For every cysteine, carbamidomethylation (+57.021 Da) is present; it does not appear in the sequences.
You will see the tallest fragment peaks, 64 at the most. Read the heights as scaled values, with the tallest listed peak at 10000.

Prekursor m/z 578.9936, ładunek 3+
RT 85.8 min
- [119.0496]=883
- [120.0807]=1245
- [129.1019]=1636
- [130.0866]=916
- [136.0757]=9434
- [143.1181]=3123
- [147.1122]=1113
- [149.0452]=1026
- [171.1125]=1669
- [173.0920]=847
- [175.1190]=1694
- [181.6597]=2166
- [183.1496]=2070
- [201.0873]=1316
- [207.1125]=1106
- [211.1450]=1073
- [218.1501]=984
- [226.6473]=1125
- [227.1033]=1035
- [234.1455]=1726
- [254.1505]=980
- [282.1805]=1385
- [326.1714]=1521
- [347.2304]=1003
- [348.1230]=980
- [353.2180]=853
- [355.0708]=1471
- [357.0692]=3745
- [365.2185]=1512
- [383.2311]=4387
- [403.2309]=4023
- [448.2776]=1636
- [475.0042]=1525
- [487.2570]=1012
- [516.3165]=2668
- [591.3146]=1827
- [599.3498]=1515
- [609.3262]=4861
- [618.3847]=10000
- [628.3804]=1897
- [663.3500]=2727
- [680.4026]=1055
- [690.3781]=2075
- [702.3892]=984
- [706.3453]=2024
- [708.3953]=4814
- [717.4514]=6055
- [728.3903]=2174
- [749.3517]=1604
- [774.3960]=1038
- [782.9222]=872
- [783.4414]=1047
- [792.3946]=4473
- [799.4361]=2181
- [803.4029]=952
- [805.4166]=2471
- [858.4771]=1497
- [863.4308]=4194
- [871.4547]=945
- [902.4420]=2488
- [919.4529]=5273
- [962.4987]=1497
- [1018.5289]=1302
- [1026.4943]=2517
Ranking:
1. AVEKYDVNVVGLTLSK	firm
PTMs: none
Mass error: +1.5 ppm
Share of listed intensity explained: 36%
Bond coverage: 11 of 15
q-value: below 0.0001
Protein match: Cyclopropane mycolic acid synthase 1 (cmaA1, P9WPB7)
Observed mass: 1733.959 Da
Order not fixed by the main ion series: A1-V2, E3-Y5, G11-L12
Matched peaks: 129.1019 -> y1-H2O, 130.0866 -> y1-NH3, 136.0757 -> imm. Y, 143.1181 -> a2, 147.1122 -> y1, 171.1125 -> b2, 234.1455 -> y2, 347.2304 -> y3, 448.2776 -> y4, 591.3146 -> b5, 618.3847 -> y6, 706.3453 -> b6, 717.4514 -> y7, 805.4166 -> b7, 919.4529 -> b8, 1018.5289 -> b9
Another precursor seems to contribute: PIATPEVYAEM(+15.99)LGQAK [z=3] - 211.1450 -> b2, 218.1501 -> y2, 282.1805 -> b3, 383.2311 -> b4, 403.2309 -> y4, 516.3165 -> y5, 609.3262 -> b6, 663.3500 -> y6, 708.3953 -> b7, 792.3946 -> y7, 863.4308 -> y8, 871.4547 -> b8, 1026.4943 -> y9

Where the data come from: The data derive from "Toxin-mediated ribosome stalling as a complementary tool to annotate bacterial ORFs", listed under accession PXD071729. The sample was taken from Mycobacterium tuberculosis H37Rv. Enzyme: trypsin. The peptides were measured on Orbitrap Eclipse.